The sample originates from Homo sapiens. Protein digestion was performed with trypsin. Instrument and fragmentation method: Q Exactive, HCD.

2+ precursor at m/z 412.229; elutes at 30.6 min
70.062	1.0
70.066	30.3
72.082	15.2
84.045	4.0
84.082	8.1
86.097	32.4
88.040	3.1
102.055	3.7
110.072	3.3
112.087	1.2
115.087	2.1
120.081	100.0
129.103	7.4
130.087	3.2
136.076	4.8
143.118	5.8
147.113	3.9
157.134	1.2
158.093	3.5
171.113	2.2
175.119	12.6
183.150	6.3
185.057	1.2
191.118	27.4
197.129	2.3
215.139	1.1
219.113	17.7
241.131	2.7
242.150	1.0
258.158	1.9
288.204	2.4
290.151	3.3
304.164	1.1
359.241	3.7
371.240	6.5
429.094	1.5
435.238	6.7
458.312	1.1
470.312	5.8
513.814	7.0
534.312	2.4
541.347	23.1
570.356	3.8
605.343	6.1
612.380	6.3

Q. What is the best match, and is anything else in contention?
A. FAAVIM(+15.99)R (prob. 0.99)

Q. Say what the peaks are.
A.
72.08 → imm. V
86.10 → imm. L/I
112.09 → imm. R-NH3
120.08 → imm. F
143.12 → internal-AV-CO
158.09 → y1-NH3
171.11 → internal-AV
175.12 → y1
191.12 → a2
219.11 → b2
242.15 → internal-AAV
258.16 → y2-CH4SO
290.15 → b3
371.24 → y3-CH4SO
435.24 → y3
470.31 → y4-CH4SO
534.31 → y4
541.35 → y5-CH4SO
605.34 → y5
612.38 → y6-CH4SO

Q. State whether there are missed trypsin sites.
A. No, none.

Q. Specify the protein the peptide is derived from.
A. TATA-box-binding protein (TBP, P20226), residues 197 to 203; it is shared, with other genes numbering 1.

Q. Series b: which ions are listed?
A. b2 and b3.

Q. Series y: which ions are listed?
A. y1, y3, y4 and y5.